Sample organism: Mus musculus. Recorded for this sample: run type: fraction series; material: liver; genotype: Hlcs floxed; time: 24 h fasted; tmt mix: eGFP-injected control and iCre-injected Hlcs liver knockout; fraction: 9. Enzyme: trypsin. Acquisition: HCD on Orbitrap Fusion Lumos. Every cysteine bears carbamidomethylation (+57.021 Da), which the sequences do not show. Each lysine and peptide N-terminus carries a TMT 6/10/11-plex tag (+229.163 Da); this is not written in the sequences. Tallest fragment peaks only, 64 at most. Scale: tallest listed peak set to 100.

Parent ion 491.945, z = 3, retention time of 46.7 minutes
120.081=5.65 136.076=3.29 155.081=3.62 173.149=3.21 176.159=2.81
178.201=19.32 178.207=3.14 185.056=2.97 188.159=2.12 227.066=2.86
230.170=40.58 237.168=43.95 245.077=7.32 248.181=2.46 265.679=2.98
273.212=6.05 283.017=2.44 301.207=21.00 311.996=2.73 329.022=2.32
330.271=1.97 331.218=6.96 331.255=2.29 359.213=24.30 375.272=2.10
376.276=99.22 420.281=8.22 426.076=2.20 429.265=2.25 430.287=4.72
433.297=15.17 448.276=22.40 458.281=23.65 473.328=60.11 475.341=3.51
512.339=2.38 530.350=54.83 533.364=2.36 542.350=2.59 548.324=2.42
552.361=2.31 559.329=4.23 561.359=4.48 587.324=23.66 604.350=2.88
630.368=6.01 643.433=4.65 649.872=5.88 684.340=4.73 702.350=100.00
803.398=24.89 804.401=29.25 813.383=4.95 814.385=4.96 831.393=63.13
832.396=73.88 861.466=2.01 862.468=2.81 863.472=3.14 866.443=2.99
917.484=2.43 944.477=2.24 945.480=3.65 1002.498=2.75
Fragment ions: 376.276 y1, 473.328 y2, 237.168 y2^2, 530.350 y3, 265.679 y3^2, 643.433 y4, 359.213 b1, 458.281 b2, 587.324 b3, 702.350 b4, 831.393 b5, 944.477 b6, 512.339 y3-18, 684.340 b4-18, 813.383 b5-18, 331.218 a1, 430.287 a2, 559.329 a3, 803.398 a5, 155.081 GP internal, 227.066 ED-18 internal, 245.077 ED internal, 230.170 whole tag, 814.385 b5-18 13C
Sequence: EVEDELGPK
Probability correct: 99%
Modifications: only the fixed ones | Molecular formula: C59[13C]8H110N12[15N]2O22 | Monoisotopic mass: 1472.8128 Da | Intensity explained: 68% | Protein match: Lon protease homolog, mitochondrial (Lonp1, Q8CGK3) | Residues: 234-242 | Precursor neutral mass: 1472.813 Da | Order taken from the database: none